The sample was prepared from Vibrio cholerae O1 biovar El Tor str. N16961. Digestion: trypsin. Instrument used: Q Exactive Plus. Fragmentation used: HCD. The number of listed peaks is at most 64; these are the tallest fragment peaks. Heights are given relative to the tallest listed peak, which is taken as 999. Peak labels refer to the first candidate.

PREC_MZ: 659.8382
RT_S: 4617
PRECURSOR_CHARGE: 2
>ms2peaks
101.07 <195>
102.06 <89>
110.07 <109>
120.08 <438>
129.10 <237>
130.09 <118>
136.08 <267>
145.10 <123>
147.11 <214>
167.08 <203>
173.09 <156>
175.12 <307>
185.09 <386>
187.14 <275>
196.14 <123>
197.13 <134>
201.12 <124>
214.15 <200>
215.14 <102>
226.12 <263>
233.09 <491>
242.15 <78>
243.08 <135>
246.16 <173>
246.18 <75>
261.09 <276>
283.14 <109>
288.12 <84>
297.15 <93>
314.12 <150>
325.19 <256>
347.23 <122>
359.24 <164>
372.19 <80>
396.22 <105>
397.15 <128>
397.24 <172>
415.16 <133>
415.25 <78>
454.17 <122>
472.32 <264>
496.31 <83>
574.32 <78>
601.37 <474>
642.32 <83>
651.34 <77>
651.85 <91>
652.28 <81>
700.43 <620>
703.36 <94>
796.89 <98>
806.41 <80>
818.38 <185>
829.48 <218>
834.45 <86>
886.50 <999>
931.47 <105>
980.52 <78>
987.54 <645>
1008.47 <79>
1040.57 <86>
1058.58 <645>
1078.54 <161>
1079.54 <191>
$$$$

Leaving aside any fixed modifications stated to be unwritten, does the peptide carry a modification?
No, there is none to report.

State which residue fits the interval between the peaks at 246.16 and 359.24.
Here the gap is 113.08, a match for leucine or isoleucine (L/I) with its residue mass of 113.08.

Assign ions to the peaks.
y1 at 175.12; y2 at 246.16; y3 at 359.24; y4 at 472.32; y5 at 601.37; y6 at 700.43; y7 at 829.48; y8 at 886.50; y9 at 987.54; y10 at 1058.58; b2 at 261.09; y10-18 at 1040.57; b2-18 at 243.08; b3-18 at 314.12; b4-18 at 415.16; a1 at 102.06; a2 at 233.09; int AT-28 at 145.10; int AT at 173.09; int TGE at 288.12

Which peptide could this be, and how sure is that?
EMATGEVELLAR
Probability correct: 99%